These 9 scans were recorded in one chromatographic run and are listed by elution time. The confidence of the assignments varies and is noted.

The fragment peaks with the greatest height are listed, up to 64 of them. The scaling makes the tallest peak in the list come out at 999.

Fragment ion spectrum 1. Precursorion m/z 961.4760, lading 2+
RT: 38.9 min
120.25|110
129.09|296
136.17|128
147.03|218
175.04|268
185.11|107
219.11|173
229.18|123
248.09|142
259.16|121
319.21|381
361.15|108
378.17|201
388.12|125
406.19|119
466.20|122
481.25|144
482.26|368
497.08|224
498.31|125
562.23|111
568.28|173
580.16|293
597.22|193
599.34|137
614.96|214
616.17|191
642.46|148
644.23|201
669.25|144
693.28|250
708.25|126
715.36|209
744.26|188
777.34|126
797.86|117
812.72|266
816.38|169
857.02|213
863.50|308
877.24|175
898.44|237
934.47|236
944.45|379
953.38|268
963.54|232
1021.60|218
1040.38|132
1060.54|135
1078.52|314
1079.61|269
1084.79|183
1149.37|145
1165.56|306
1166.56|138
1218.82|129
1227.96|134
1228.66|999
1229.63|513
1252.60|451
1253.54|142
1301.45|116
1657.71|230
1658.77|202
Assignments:
mz,ion
147.03,y1
466.20,y3
580.16,y4
693.28,y5
863.50,y7
1078.52,y9
1165.56,y10
1252.60,y11
669.25,b6
944.45,b9
1228.66,b12
614.96,b12++
129.09,y1-H2O
562.23,y4-H2O
1060.54,y9-H2O
1040.38,b10-H2O
136.17,Imm-Y
1079.61,y9 13C
1166.56,y10 13C
1229.63,b12 13C
1253.54,y11 13C
Peptide call: EISSHDSSTNGLINRYK as its M+1 isotope (99%)
PTMs: none

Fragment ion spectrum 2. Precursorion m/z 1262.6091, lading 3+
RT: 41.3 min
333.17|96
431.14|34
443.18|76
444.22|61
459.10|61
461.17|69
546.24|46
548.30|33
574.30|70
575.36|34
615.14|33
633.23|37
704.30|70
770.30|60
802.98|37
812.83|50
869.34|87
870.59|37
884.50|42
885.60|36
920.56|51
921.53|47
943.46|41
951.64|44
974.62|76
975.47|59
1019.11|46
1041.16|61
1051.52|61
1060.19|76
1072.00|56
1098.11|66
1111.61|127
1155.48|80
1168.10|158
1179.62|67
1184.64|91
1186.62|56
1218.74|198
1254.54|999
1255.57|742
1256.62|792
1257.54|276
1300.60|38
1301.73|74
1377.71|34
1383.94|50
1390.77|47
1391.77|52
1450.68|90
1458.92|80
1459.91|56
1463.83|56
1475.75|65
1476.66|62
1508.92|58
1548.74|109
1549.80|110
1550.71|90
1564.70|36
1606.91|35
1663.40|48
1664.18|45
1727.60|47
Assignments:
mz,ion
333.17,y2
461.17,y3
574.30,y4
1450.68,y13
1184.64,y21++
1301.73,y23++
1458.92,y26++
459.10,b4
546.24,b5
633.23,b6
770.30,b7
869.34,b8
1111.61,b20++
1168.10,b21++
443.18,y3-H2O
615.14,b6-H2O
431.14,a4
1155.48,a11 or y31+++
1256.62,precursor-H2O+++
575.36,y4 13C
Peptide call: YSAHSSHVTNVSFTHNDSHLISTGGKDMSIIQWK as its M+1 isotope (70%) / YSAHSSHVTN[+0.9840]VSFTHNDSHLISTGGKDMSIIQWK (15%)
The extra dalton could be deamidation or an isotope peak.

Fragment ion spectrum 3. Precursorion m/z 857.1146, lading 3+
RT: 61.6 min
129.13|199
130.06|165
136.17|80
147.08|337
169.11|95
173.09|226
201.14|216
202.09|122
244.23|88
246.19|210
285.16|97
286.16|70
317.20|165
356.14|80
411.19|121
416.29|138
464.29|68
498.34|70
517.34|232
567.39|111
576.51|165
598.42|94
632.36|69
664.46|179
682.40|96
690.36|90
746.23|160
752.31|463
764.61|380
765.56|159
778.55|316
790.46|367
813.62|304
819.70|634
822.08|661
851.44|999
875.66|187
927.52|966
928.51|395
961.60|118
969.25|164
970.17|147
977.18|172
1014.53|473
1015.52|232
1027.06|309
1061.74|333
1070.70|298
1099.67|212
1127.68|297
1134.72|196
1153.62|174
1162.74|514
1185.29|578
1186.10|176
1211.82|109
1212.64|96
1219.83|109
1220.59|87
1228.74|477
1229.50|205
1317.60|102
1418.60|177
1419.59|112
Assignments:
mz,ion
147.08,y1
246.19,y2
317.20,y3
517.34,y5
632.36,y6
927.52,y9
464.29,y9++
1014.53,y10
576.51,y11++
764.61,y14++
1127.68,y21++
752.31,y21+++
1185.29,y22++
790.46,y22+++
1228.74,y23++
819.70,y23+++
201.14,b2
1317.60,b12
1418.60,b13
778.55,b14++
822.08,b15++
1027.06,b19++
1070.70,b20++
1162.74,b22++
129.13,y1-H2O
1219.83,y23-H2O++
356.14,b4-NH3
1061.74,b20-H2O++
1153.62,b22-H2O++
173.09,a2
851.44,precursor-H2O+++
928.51,y9 13C
1015.52,y10 13C
1419.59,b13 13C
Peptide call: ISN[+0.9840]GEGVERVFQTHSPVVDSIAVK (85%) / ISNGEGVERVFQ[+0.9840]THSPVVDSIAVK (5%)
Same sequence; the site is what is uncertain.
PTMs: deamidation on N3

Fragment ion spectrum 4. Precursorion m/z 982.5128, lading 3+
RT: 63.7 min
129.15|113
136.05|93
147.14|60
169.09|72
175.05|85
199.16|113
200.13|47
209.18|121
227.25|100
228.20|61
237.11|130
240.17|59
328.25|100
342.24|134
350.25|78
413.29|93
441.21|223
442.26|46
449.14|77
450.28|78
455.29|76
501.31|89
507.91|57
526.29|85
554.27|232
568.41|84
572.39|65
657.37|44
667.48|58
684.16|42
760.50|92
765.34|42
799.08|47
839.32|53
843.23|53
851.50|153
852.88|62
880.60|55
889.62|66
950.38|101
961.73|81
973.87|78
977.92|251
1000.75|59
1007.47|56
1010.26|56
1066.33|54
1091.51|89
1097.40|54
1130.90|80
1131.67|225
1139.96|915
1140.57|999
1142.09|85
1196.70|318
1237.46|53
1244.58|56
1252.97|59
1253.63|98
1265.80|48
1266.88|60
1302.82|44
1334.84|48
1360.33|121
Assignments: -
Peptide call: none found

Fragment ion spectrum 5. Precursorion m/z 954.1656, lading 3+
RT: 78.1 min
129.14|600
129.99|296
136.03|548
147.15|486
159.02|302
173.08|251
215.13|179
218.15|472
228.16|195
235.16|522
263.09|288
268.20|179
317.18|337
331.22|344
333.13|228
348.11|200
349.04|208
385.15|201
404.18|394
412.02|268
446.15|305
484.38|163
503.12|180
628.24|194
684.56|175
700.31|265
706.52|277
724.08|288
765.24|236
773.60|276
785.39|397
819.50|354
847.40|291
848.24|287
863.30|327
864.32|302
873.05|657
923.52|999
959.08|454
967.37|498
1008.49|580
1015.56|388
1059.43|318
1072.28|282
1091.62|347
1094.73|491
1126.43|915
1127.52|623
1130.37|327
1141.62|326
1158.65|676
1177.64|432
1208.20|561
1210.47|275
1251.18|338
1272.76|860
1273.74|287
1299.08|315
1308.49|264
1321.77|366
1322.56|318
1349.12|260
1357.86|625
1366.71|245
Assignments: -
Peptide call: none found

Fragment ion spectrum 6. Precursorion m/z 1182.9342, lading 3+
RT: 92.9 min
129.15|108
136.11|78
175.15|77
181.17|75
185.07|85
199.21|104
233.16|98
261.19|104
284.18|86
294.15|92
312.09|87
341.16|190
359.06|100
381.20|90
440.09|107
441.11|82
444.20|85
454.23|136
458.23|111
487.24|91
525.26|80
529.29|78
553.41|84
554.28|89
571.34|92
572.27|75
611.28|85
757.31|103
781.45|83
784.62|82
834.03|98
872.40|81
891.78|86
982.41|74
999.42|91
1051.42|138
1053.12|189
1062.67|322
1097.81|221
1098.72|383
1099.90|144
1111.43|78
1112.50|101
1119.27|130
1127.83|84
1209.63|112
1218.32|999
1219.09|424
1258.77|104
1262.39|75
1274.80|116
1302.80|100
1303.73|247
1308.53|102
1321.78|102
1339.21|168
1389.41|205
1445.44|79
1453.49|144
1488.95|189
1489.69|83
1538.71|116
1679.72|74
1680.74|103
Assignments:
mz,ion
381.20,y3
1680.74,y14
1119.27,y19++
1218.32,y21++
1274.80,y22++
1389.41,y25++
1453.49,y26++
1488.95,y27++
1538.71,y28++
185.07,b2
359.06,b4
571.34,b6
999.42,b11
1112.50,b12
1209.63,b13
129.15,y1-H2O
341.16,b4-H2O
454.23,b5-H2O
553.41,b6-H2O
982.41,b11-NH3
444.20,a5
1062.67,y18++ or b22++
Peptide call: IASSIVAQTAGIPTLPW[+15.9949]SGSGLRVDWQENDFSK (35%)

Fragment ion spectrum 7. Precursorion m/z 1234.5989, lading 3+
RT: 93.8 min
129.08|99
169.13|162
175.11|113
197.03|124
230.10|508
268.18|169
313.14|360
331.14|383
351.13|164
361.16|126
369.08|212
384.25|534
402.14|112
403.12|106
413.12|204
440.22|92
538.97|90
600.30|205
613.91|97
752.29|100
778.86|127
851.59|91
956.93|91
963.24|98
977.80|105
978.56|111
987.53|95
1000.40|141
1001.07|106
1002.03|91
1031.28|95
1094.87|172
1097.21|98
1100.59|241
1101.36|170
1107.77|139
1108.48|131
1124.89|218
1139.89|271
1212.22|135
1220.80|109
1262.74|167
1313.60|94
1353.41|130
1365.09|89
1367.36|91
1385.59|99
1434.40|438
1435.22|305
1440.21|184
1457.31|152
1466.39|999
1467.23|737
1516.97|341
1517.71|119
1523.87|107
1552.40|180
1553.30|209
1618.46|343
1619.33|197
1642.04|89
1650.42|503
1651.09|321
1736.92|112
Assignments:
mz,ion
175.11,y1
778.86,y14++
1001.07,y18++
1139.89,y20++
1466.39,y26++
1516.97,y27++
1552.40,y28++
1650.42,y30++
1100.59,y30+++
230.10,b2
331.14,b3
402.14,b4
1457.31,y26-H2O++
313.14,b3-H2O
384.25,b4-H2O
752.29,b8-H2O
978.56,b10-NH3
Peptide call: TQTAPVATPQELANYDAIIFGTPTRFGN[+0.9840]MSGQM[+15.9949]R as its M+1 isotope (40%) / TQTAPVATPQELAN[+0.9840]YDAIIFGTPTRFGNMSGQM[+15.9949]R as its M+1 isotope (25%) / TQTAPVATPQELANYDAIIFGTPTRFGNMSGQ[+0.9840]M[+15.9949]R as its M+1 isotope (15%) / TQTAPVATPQ[+0.9840]ELANYDAIIFGTPTRFGNMSGQM[+15.9949]R as its M+1 isotope (10%)

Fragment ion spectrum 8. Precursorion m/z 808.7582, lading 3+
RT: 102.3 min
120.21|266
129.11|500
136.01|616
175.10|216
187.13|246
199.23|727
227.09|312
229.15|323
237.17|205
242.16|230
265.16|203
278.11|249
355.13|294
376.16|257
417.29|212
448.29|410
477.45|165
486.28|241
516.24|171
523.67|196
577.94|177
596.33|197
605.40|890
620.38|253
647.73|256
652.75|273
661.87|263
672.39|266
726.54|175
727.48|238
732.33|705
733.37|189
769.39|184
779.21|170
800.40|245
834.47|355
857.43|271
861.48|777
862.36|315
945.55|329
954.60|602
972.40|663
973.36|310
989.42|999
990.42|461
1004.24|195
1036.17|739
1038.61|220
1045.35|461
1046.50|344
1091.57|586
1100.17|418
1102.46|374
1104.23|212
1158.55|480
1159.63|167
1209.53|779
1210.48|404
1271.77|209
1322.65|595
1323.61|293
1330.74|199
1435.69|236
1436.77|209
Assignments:
mz,ion
278.11,y2
448.29,y4
732.33,y7
861.48,y8
989.42,y9
1102.46,y10
1330.74,y12
265.16,b2
834.47,b7
1209.53,b10
605.40,b10++
1322.65,b11
661.87,b11++
1435.69,b12
129.11,y1-H2O
596.33,b10-H2O++
652.75,b11-H2O++
237.17,a2
120.21,Imm-F
136.01,Imm-Y
733.37,y7 13C
862.36,y8 13C
990.42,y9 13C
1210.48,b10 13C
1323.61,b11 13C
1436.77,b12 13C
Peptide call: YTN[+0.9840]RGLQFLDLIQEGNIGLMK (65%) / YTNRGLQ[+0.9840]FLDLIQEGNIGLMK (30%)
Same sequence; the site is what is uncertain.

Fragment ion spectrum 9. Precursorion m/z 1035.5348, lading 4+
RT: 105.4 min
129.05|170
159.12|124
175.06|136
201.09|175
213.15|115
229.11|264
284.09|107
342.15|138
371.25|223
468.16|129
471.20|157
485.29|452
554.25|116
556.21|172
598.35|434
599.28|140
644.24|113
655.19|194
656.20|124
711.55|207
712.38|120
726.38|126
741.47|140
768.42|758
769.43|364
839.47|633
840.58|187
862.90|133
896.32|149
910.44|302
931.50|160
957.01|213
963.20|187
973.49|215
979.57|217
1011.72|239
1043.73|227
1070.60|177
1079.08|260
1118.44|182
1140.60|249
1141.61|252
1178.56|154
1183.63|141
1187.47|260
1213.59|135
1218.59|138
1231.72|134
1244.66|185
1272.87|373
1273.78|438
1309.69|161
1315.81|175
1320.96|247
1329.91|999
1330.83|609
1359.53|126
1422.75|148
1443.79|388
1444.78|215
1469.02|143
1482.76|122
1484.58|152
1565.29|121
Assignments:
mz,ion
175.06,y1
371.25,y3
485.29,y4
598.35,y5
711.55,y6
768.42,y7
839.47,y8
910.44,y9
1011.72,y10
1140.60,y11
741.47,y14++
1359.53,y25++
1484.58,y27++
201.09,b2
1309.69,b11
1422.75,b12
979.57,b16++
1079.08,b18++
1187.47,b20++
1244.66,b21++
1272.87,b22++
1329.91,b23++
1443.79,b25++
1043.73,b17++ or b27+++
1178.56,b20-NH3++ or b20-H2O++
599.28,y5 13C
712.38,y6 13C
769.43,y7 13C
840.58,y8 13C
Peptide call: SLADIQQRYPHLPYQFQASEN[+0.9840]GLPMIETAAGLLNPVR (80%) / SLADIQQRYPHLPYQFQASENGLPMIETAAGLLNPVR as its M+1 isotope (10%)

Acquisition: Protein digestion was performed with trypsin. Fragmentation was carried out by HCD, with Orbitrap Fusion as the instrument. Fragment m/z values are accurate only to about 0.5.